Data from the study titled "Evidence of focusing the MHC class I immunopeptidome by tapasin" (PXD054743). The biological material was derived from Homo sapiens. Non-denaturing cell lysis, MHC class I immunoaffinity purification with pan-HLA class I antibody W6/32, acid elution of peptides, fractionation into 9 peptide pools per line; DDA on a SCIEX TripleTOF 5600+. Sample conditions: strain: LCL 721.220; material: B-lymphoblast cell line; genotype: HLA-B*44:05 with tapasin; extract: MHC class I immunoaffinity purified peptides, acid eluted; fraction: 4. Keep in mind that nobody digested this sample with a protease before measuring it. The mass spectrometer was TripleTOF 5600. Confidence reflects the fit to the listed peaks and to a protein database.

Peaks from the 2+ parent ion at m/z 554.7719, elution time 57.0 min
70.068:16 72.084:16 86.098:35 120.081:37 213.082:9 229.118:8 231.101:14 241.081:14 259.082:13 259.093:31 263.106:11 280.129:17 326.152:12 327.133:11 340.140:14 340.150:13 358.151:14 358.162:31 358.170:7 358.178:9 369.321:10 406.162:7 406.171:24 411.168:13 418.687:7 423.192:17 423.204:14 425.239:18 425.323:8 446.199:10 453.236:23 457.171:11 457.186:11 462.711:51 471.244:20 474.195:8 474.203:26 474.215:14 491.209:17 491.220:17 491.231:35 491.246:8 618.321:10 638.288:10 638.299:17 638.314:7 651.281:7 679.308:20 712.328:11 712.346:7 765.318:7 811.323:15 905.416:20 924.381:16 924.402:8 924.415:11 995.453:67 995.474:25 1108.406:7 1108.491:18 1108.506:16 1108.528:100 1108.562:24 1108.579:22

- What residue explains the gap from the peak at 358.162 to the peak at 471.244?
  Peak-to-peak difference 113.082; matches leucine or isoleucine (L/I), residue mass 113.084.

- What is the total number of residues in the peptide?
  9 amino acid residues.

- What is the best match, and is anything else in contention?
  EEVIFPNNF
ID confidence: firm

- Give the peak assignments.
  280.129 (y(2)); 491.220 (y(4)); 638.288 (y(5)); 259.093 (b(2)); 358.162 (b(3)); 471.244 (b(4)); 618.321 (b(5)); 263.106 (y(2)-NH3); 474.195 (y(4)-NH3); 241.081 (b(2)-H2O); 340.150 (b(3)-H2O); 453.236 (b(4)-H2O); 231.101 (a(2)); 1108.528 (parent); 70.068 (immonium P); 86.098 (immonium L/I); 120.081 (immonium F)

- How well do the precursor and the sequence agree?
  The calculated m/z is 554.7691, so the error is +5.0 ppm.

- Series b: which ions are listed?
  b2, b3, b4 and b5.

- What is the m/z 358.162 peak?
  The signal at m/z 358.162 corresponds to b(3), namely the first 3 residues (EEV), charge 1+.

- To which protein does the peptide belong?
  Retinoblastoma-like protein 1 (RBL1, P28749), residues 589 to 597.